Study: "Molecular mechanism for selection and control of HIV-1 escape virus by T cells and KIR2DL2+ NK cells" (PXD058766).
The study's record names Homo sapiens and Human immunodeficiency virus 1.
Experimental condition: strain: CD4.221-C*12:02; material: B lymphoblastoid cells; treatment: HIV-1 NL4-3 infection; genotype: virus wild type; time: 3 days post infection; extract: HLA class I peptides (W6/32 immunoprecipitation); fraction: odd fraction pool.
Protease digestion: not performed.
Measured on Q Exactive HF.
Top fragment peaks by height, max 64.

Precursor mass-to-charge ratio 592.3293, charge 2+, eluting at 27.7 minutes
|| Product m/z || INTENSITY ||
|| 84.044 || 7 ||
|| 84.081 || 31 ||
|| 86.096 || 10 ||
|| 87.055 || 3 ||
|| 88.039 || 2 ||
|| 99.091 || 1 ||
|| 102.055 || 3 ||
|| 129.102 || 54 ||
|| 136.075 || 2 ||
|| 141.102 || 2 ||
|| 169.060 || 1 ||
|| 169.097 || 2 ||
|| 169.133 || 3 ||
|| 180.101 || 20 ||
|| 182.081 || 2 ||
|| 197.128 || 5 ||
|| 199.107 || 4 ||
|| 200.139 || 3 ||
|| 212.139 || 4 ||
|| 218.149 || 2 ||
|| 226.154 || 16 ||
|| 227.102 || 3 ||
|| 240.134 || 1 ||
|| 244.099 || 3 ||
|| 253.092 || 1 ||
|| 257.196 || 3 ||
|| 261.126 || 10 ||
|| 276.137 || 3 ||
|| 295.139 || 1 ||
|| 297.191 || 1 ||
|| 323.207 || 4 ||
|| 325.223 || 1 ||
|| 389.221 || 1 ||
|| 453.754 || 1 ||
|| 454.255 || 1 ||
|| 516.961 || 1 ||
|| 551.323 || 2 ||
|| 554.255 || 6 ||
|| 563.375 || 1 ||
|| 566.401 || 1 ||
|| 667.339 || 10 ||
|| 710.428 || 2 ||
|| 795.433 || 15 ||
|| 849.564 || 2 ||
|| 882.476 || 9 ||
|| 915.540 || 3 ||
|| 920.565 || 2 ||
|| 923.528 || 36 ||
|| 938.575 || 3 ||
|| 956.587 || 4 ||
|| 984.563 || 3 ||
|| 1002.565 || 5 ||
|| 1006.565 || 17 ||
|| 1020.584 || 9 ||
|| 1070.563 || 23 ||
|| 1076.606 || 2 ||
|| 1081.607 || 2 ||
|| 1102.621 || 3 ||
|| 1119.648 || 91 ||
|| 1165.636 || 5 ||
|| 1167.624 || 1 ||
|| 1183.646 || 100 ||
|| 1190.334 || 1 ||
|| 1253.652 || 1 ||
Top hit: IM[Oxidation]KKIRESY
Assignment confidence: confident
Formula: C52H90N14O15S | Theoretical neutral mass: 1182.6431 Da | Intensity explained: 51% | Bond coverage: 7 of 8
Fragment ions:
precursor: 1183.646
y7: 923.528
imm. K-NH3: 84.081
y8: 1070.563
y8-CH4SO: 1006.565
y6: 795.433
imm. L/I: 86.096
y5: 667.339
b2: 261.126
imm. E-H2O: 84.044
y4: 554.255
b2-CH4SO: 197.128
b8: 1002.565
b8-H2O: 984.563
imm. E: 102.055
b8-CH4SO: 938.575
b7: 915.540
imm. Y: 136.075
y1: 182.081
b3-CH4SO: 325.223
b3: 389.221
y7-NH3^2: 453.754
b5-CH4SO: 566.401